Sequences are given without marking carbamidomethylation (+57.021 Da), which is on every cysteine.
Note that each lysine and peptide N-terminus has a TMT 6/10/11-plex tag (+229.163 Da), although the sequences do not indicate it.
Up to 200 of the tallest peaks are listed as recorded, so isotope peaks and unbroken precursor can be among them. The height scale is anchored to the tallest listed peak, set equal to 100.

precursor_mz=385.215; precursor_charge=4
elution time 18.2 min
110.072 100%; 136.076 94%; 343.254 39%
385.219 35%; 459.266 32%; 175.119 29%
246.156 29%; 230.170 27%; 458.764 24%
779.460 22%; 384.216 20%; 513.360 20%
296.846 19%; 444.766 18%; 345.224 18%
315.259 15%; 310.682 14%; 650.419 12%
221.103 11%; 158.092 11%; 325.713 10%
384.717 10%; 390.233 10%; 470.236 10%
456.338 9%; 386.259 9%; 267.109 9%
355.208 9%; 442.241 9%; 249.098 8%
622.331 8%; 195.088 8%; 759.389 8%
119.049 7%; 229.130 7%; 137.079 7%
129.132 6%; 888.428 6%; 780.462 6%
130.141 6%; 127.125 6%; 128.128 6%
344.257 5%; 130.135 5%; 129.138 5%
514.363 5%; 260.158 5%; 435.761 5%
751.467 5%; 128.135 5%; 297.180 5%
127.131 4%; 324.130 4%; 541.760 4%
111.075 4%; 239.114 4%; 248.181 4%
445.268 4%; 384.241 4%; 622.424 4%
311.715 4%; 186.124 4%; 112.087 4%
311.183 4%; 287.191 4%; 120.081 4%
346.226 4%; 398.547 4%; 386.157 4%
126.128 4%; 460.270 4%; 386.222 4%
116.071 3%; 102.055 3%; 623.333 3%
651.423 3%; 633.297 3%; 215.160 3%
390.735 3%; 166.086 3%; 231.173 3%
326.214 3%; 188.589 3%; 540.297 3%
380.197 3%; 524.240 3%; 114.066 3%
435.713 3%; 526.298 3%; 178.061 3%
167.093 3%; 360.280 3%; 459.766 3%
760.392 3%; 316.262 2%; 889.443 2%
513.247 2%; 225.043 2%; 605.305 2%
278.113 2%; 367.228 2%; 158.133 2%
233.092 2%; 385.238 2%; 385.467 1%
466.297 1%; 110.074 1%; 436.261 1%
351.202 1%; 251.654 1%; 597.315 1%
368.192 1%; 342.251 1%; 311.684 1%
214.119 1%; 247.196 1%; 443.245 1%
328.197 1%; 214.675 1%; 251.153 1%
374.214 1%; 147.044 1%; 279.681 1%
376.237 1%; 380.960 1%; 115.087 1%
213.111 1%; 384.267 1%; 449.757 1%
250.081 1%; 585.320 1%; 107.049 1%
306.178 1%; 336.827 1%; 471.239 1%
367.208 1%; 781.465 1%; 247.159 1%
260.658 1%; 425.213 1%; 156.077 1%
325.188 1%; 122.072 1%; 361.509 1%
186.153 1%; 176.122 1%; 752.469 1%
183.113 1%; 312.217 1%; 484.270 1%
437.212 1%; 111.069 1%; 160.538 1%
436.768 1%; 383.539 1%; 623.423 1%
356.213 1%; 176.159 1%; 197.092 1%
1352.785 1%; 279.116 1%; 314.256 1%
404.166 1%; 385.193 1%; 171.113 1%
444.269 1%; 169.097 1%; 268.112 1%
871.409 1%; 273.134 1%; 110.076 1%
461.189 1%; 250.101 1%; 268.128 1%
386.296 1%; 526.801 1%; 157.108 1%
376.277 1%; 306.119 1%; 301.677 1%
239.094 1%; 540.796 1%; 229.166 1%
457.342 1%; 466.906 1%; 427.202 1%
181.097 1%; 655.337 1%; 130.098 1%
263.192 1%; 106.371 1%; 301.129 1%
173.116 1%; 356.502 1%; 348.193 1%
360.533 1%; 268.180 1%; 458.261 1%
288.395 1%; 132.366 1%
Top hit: IIGHEHYNVAR
Reliability: 99%
Mods: only the fixed ones | Share of listed intensity explained: 73% | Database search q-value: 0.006 | Source protein: ATP synthase subunit beta (ATPase, A0AAF0Z413) | Termini: one end was not made by the enzyme | Stretches of unproven order: none
What each peak is:
- imm. H, 110.072
- imm. Y, 136.076
- b1, 343.254
- precursor^4, 385.219
- y4, 459.266
- y1, 175.119
- y2, 246.156
- whole tag, 230.170
- b6^2, 458.764
- b5, 779.460
- b3, 513.360
- y3, 345.224
- a1, 315.259
- b4, 650.419
- y1-17, 158.092
- b4^2, 325.713
- b5^2, 390.233
- b2, 456.338
- internal-HE, 267.109
- y4-17, 442.241
- internal-HE-18, 249.098
- y5, 622.331
- internal-GH, 195.088
- y6, 759.389
- y2-17, 229.130
- imm. Y iso1, 137.079
- reporter ion, 129.132
- y7, 888.428
- b5 iso1, 780.462
- reporter ion, 130.141
- reporter ion, 127.125
- reporter ion, 128.128
- b1 iso1, 344.257
- reporter ion, 130.135
- reporter ion, 129.138
- b3 iso1, 514.363
- a5, 751.467
- reporter ion, 128.135
- reporter ion, 127.131
- internal-GHE, 324.130
- y9^2, 541.760
- internal-HE-28, 239.114
- a4, 622.424
- internal-NV-28, 186.124
- imm. R-17, 112.087
- y3 iso1, 346.226
- b8^3, 398.547
- internal-HEH-18, 386.157
- reporter ion, 126.128
- y4 iso1, 460.270
- imm. E, 102.055
- y5 iso1, 623.333
- b4 iso1, 651.423
- b5^2 iso1, 390.735
- whole tag iso1, 231.173
- b4^2 iso1, 326.214
- b7^2, 540.297
- y6^2, 380.197
- y7-18^2, 435.713
- internal-GH-28, 167.093
- y6 iso1, 760.392
- a1 iso1, 316.262
- y8^2, 513.247
- y5-17, 605.305
- internal-YN, 278.113
- precursor^4 iso1, 385.467
- b8^2, 597.315
- internal-NV, 214.119
- y4-17 iso1, 443.245
- y3-17, 328.197
- precursor-17^4, 380.960
- b6-18^2, 449.757
- b6^3, 306.178
- b5 iso2, 781.465
- y2 iso1, 247.159
- y9^3, 361.509
- y1 iso1, 176.122
- a5 iso1, 752.469
- internal-IGHE, 437.212
- a4 iso1, 623.423
- internal-HEH, 404.166
- internal-IG, 171.113
- internal-HE iso1, 268.112
- y7-17, 871.409
- internal-HY-28, 273.134
- internal-GHEH, 461.189
- internal-HE-18 iso1, 250.101
- y1-18, 157.108
- internal-GHE-18, 306.119
- b7^2 iso1, 540.796
- b2 iso1, 457.342
- internal-HY, 301.129
- y3^2, 173.116
- b7^3, 360.533

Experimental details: The sample analysed here came from Eriocheir sinensis. Sample details: material: androgenic gland. Protease for the digest: trypsin. Fragmentation was carried out by HCD, with Q Exactive HF as the instrument.